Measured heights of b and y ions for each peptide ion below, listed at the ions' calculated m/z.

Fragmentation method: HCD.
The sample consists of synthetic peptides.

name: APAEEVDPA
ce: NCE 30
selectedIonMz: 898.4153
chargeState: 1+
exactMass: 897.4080
data:
  169.097: 0.30  # b2
  187.108: 0.34  # y2
  240.134: 0.18  # b3
  302.135: 0.11  # y3
  369.177: 0.40  # b4
  498.219: 0.66  # b5
  597.288: 0.31  # b6
  712.315: 1.00  # b7

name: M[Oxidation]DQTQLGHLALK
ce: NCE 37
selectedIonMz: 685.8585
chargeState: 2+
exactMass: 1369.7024
data:
  147.113: 1.00  # y1
  260.197: 0.60  # y2
  263.070: 0.56  # b2
  331.234: 0.56  # y3
  391.128: 0.60  # b3
  444.318: 0.44  # y4
  581.377: 0.32  # y5
  638.398: 0.65  # y6
  751.482: 0.37  # y7
  790.340: 0.09  # b7
  879.541: 0.13  # y8
  980.589: 0.45  # y9

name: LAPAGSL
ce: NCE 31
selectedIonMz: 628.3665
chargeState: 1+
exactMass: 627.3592
data:
  132.102: 0.02  # y1
  185.128: 0.08  # b2
  219.134: 0.01  # y2
  276.155: 0.03  # y3
  282.181: 0.05  # b3
  347.193: 0.04  # y4
  353.218: 0.02  # b4
  410.240: 0.03  # b5
  444.245: 1.00  # y5
  497.272: 0.05  # b6
  515.282: 0.13  # y6

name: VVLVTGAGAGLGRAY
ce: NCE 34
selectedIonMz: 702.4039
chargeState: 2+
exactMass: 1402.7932
data:
  182.081: 0.02  # y1
  199.144: 1.00  # b2
  253.118: 0.02  # y2
  312.228: 0.64  # b3
  409.219: 0.03  # y3
  411.297: 0.04  # b4
  466.241: 0.09  # y4
  579.325: 0.03  # y5
  636.346: 0.13  # y6
  707.383: 0.06  # y7
  764.405: 0.21  # y8
  835.442: 0.09  # y9
  892.464: 0.30  # y10
  993.511: 0.51  # y11
  1092.580: 0.18  # y12
  1205.664: 0.14  # y13

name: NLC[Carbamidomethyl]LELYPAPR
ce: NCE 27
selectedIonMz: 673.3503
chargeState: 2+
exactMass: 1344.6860
data:
  175.119: 0.02  # y1
  228.134: 0.30  # b2
  272.172: 0.12  # y2
  343.209: 0.05  # y3
  388.165: 0.49  # b3
  423.229: 0.02  # y7 2+
  440.262: 1.00  # y4
  501.249: 0.08  # b4
  559.787: 0.16  # y9 2+
  603.325: 0.76  # y5
  616.329: 0.03  # y10 2+
  630.292: 0.16  # b5
  716.409: 0.56  # y6
  743.376: 0.07  # b6
  845.452: 0.81  # y7
  906.439: 0.05  # b7
  958.536: 0.72  # y8
  1118.566: 0.88  # y9

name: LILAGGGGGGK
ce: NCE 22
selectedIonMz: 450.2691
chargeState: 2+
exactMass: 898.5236
data:
  227.175: 1.00  # b2
  337.185: 0.29  # y9 2+
  340.259: 0.22  # b3
  375.199: 0.01  # y5
  393.727: 0.04  # y10 2+
  411.297: 0.07  # b4
  432.220: 0.05  # y6
  489.242: 0.37  # y7
  560.279: 0.41  # y8
  673.363: 0.98  # y9
  786.447: 0.03  # y10

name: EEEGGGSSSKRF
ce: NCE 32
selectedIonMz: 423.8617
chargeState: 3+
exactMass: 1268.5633
data:
  166.086: 0.03  # y1
  259.092: 0.08  # b2
  269.161: 0.03  # y4 2+
  312.677: 0.18  # y5 2+
  322.187: 0.16  # y2
  356.193: 0.26  # y6 2+
  384.704: 0.39  # y7 2+
  413.214: 0.58  # y8 2+
  441.725: 1.00  # y9 2+
  450.282: 0.17  # y3
  506.246: 0.16  # y10 2+
  537.314: 0.44  # y4
  552.749: 0.18  # b11 2+
  570.768: 0.01  # y11 2+
  624.346: 0.60  # y5
  711.378: 0.26  # y6
  768.400: 0.17  # y7
  825.421: 0.10  # y8
  882.443: 0.11  # y9

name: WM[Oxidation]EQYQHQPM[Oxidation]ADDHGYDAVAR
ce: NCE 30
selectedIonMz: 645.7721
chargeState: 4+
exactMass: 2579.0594
data:
  175.119: 0.11  # y1
  246.156: 0.03  # y2
  334.122: 0.16  # b2
  416.262: 0.25  # y4
  444.720: 0.20  # y8 2+
  463.165: 0.06  # b3
  478.542: 0.12  # y13 3+
  502.233: 0.30  # y9 2+
  510.206: 0.10  # b7 2+
  531.289: 0.18  # y5
  566.914: 0.11  # y15 3+
  574.235: 0.12  # b8 2+
  591.223: 0.03  # b4
  595.265: 0.05  # y11 2+
  663.955: 0.15  # y17 3+
  668.783: 0.09  # y12 2+
  694.352: 0.13  # y6
  706.641: 0.09  # y18 3+
  717.309: 1.00  # y13 2+
  749.656: 0.50  # y19 3+
  751.373: 0.53  # y7
  798.667: 0.41  # y20 3+
  849.868: 0.15  # y15 2+

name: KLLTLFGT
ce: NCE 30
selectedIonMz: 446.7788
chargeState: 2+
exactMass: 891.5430
data:
  120.066: 1.00  # y1
  177.087: 0.62  # y2
  242.186: 0.10  # b2
  324.155: 0.19  # y3
  355.270: 0.33  # b3
  456.318: 0.17  # b4
  569.402: 0.75  # b5
  716.471: 0.52  # b6
  773.492: 0.21  # b7

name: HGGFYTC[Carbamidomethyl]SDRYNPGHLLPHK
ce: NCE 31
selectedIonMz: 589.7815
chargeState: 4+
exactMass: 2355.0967
data:
  147.113: 0.34  # y1
  195.088: 0.32  # b2
  252.109: 0.05  # b3
  284.172: 0.17  # y2
  332.148: 0.02  # b6 2+
  372.729: 0.23  # y6 2+
  381.224: 0.62  # y3
  399.178: 0.15  # b4
  449.767: 0.10  # y8 2+
  494.309: 0.18  # y4
  562.241: 0.17  # b5
  583.911: 0.45  # b15 3+
  591.243: 0.05  # b10 2+
  607.393: 0.28  # y5
  621.606: 0.24  # b16 3+
  653.316: 0.06  # y16 3+
  659.300: 0.11  # b17 3+
  663.289: 0.06  # b6
  672.775: 0.07  # b11 2+
  691.651: 0.02  # b18 3+
  729.796: 0.66  # b12 2+
  737.338: 0.14  # b19 3+
  740.353: 0.11  # y19 3+
  767.400: 0.06  # y13 2+
  778.323: 0.02  # b13 2+
  801.473: 0.03  # y7
  806.833: 1.00  # b14 2+
  847.415: 0.11  # y14 2+
  875.363: 0.22  # b15 2+
  897.939: 0.18  # y15 2+
  931.905: 0.20  # b16 2+
  979.471: 0.07  # y16 2+
  988.447: 0.22  # b17 2+

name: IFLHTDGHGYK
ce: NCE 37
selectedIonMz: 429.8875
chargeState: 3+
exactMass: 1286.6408
data:
  147.113: 0.86  # y1
  252.632: 0.06  # y4 2+
  261.160: 0.38  # b2
  281.143: 0.04  # y5 2+
  310.176: 0.30  # y2
  367.198: 0.68  # y3
  457.709: 0.70  # y8 2+
  504.257: 0.23  # y4
  514.251: 0.06  # y9 2+
  561.278: 0.48  # y5
  676.305: 0.44  # y6
  777.353: 1.00  # y7
  914.411: 0.33  # y8